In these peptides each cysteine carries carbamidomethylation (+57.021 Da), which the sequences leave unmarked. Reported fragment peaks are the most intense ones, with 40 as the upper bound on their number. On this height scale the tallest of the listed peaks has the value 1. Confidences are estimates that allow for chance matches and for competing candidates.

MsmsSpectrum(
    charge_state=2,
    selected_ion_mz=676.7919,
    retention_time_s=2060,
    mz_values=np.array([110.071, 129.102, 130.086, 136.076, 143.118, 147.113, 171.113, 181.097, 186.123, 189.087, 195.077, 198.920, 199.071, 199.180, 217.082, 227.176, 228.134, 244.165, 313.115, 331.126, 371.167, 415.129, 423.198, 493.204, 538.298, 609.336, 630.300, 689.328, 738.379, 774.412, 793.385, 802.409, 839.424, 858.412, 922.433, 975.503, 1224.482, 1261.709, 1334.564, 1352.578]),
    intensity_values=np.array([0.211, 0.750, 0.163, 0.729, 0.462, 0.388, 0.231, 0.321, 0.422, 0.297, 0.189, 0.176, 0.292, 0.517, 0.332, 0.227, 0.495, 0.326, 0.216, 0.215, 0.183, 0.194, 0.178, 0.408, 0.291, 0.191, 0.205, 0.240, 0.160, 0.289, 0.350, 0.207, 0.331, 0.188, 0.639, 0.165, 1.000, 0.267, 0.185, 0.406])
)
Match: TDYDSLMDQHK (confidence 0.90)
PTMs: none; Formula: C56H85N15O22S; Matched intensity: 29%; From protein: LTD domain-containing protein (A0A5K4FB57); Position in protein: 172-182; Order not shown by the fragments: T1-D2, Y3-D4, S5-H10
Fragment ions:
110.07: immonium H
129.10: y1-H2O
130.09: y1-NH3
136.08: immonium Y
147.11: y1
189.09: a2
199.07: b2-H2O
217.08: b2
858.41: y7
1352.58: parent

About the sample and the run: Sample origin: Schistosoma mansoni. The protease used was trypsin.